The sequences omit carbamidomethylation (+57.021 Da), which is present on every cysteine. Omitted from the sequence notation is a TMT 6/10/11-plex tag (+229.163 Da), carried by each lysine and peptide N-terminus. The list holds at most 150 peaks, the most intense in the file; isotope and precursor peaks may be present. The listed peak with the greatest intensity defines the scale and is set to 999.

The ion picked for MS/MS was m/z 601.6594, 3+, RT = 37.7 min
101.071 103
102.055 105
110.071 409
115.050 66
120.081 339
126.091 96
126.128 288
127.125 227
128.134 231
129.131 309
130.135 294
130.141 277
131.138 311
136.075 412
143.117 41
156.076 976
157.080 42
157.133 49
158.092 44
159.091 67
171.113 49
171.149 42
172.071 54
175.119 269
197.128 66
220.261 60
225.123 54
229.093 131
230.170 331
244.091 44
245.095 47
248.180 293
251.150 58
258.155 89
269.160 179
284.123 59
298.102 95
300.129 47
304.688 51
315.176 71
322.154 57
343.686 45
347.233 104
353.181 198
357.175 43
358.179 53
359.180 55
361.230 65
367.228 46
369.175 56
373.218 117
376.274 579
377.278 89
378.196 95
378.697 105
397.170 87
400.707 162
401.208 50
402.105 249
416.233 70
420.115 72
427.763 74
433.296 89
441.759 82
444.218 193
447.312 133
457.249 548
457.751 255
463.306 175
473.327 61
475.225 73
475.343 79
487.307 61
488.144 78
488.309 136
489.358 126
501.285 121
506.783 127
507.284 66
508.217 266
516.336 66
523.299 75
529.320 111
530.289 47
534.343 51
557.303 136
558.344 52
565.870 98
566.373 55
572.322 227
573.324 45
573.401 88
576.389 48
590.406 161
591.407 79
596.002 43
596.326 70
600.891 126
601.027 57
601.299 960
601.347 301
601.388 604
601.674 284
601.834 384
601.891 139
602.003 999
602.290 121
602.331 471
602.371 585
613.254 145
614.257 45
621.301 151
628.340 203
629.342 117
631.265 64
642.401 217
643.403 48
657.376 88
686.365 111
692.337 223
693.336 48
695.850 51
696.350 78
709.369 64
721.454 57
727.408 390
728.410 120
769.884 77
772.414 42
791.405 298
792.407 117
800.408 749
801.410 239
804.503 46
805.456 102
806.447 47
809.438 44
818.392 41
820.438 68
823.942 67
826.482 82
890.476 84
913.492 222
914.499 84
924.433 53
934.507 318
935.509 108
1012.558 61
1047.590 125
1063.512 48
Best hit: EAAAGGNLVVALGEM[Oxidation]R
Estimated confidence: 99%
Calculated mass: 1801.9559 Da
Mass error: +0.2 ppm
Source protein: UDP-N-acetylmuramoyl-tripeptide--D-alanyl-D-alanine ligase (murF, A0ABX6NGI0)
Residues: 366-381
Protein's organism: Oceanidesulfovibrio marinus
Residues the ladder does not order: E1-A3, G13-E14
Labelled peaks:
| m/z | ion |
|---|---|
| 175.119 | y1 +R |
| 322.154 | y2 +M[Oxidation] |
| 508.217 | y4 +GE |
| 621.301 | y5 +L |
| 692.337 | y6 +A |
| 791.405 | y7 +V |
| 890.476 | y8 +V |
| 501.285 | b3 +EAA |
| 572.322 | b4 +A |
| 686.365 | b6 +GG |
| 800.408 | b7 +N |
| 913.492 | b8 +L |
| 1012.558 | b9 +V |
| 158.092 | y1-NH3 |
| 258.155 | y2-CH4SO |
| 444.218 | y4-CH4SO |
| 557.303 | y5-CH4SO |
| 628.340 | y6-CH4SO |
| 727.408 | y7-CH4SO |
| 772.414 | a7 |
| 102.055 | imm(E) |
| 230.170 | whole tag |
| 126.128 | reporter ion |
| 127.125 | reporter ion |
| 128.134 | reporter ion |
| 129.131 | reporter ion |
| 130.135 | reporter ion |
| 130.141 | reporter ion |
| 131.138 | reporter ion |
| 573.324 | b4 M+1 |
| 629.342 | y6-CH4SO M+1 |
| 693.336 | y6 M+1 |
| 728.410 | y7-CH4SO M+1 |
| 792.407 | y7 M+1 |
| 801.410 | b7 M+1 |
| 914.499 | b8 M+1 |

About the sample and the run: The material is from Oceanidesulfovibrio marinus. Sample conditions: run type: fraction series; strain: CS1; material: cells. Proteolysis was carried out with trypsin. MS/MS on Q Exactive Plus, fragmentation by HCD.